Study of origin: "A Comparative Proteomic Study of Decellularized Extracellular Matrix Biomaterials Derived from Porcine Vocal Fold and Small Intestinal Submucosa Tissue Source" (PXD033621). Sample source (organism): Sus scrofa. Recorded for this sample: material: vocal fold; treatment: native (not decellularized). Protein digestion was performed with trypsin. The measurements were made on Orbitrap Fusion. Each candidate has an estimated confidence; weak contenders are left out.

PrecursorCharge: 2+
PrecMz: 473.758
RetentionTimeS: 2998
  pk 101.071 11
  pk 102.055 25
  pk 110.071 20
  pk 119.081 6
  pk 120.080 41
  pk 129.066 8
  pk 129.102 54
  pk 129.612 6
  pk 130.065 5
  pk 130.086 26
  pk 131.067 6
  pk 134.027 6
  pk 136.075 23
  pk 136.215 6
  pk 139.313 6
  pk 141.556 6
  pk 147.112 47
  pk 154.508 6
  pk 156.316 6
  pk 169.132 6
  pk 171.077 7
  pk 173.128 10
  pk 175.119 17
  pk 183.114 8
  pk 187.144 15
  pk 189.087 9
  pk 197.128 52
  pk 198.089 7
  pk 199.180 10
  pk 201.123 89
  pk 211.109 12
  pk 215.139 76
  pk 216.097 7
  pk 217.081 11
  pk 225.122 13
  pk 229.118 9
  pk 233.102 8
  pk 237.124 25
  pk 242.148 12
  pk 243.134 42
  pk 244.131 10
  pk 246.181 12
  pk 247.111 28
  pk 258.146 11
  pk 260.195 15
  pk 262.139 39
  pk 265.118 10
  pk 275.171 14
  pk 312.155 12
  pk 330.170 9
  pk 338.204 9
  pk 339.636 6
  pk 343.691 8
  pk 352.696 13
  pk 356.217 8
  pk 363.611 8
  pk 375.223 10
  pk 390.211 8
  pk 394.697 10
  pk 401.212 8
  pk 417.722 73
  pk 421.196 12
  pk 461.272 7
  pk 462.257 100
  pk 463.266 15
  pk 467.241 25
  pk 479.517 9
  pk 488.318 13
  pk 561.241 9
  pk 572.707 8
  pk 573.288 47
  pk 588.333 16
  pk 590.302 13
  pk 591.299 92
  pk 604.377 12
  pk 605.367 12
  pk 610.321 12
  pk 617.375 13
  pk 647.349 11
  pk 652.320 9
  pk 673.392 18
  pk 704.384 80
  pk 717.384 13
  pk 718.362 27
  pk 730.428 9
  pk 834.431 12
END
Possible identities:
1. ELLESLDK (confidence 99%)
Modifications: none; Monoisotopic mass: 945.5019 Da; Matched intensity: 42%; Cleavages seen: 6 of 7; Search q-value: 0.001; Measured neutral mass: 945.501 Da
Matched peaks: 102.055 -> a1; 129.102 -> y1-18; 130.086 -> y1-17; 147.112 -> y1; 215.139 -> a2; 225.122 -> b2-18; 243.134 -> b2; 244.131 -> y2-18; 262.139 -> y2; 338.204 -> b3-18; 343.691 -> y6-18(2+); 352.696 -> y6(2+); 356.217 -> b3; 375.223 -> y3; 462.257 -> y4; 573.288 -> y5-18; 591.299 -> y5; 704.384 -> y6